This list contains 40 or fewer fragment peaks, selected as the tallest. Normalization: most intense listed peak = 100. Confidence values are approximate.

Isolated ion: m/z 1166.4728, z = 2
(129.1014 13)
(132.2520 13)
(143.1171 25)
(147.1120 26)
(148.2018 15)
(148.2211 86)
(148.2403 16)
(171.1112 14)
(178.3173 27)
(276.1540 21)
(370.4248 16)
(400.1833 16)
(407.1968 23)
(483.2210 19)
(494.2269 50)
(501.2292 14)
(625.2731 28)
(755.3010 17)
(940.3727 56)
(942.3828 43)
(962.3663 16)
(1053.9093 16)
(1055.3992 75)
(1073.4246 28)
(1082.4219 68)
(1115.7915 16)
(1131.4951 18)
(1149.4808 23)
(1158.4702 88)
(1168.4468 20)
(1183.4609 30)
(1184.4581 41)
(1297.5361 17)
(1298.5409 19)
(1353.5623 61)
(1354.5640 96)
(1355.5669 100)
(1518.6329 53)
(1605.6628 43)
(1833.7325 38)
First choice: GIGDGTC[+125.0477]SYGLQDGEEMSMEK
Match confidence: 0.99
Close rivals: none found
Calculated mass: 2330.9341 Da; Error: -1.3 ppm; Residues whose order the peaks leave open: G1-I2, G3-G5, C7-Y9, G10-L11, G14-E16
Peak labels: y1-H2O = 129.1014, a2 = 143.1171, y1 = 147.1120, b2 = 171.1112, y2 = 276.1540, b5 = 400.1833, y3 = 407.1968, b6-H2O = 483.2210, y4 = 494.2269, b6 = 501.2292, y5 = 625.2731, y8 = 940.3727, y9 = 1055.3992, b11 = 1149.4808, y10 = 1183.4609, y10 iso1 = 1184.4581, y12 = 1353.5623, y12 iso1 = 1354.5640, y12 iso2 = 1355.5669

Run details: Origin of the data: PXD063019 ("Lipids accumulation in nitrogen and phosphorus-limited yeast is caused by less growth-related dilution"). Species in the dataset: Yarrowia lipolytica and Rhodotorula toruloides. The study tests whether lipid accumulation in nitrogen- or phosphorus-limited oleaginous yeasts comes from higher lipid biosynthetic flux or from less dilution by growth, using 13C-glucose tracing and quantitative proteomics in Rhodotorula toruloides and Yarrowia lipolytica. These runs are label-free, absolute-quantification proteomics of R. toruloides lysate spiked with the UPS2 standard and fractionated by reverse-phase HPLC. The sample: strain: IFO0880; material: cells; method: label-free data-dependent acquisition, Orbitrap Fusion Lumos. Enzyme used for proteolysis: trypsin. Fragmentation mode: HCD.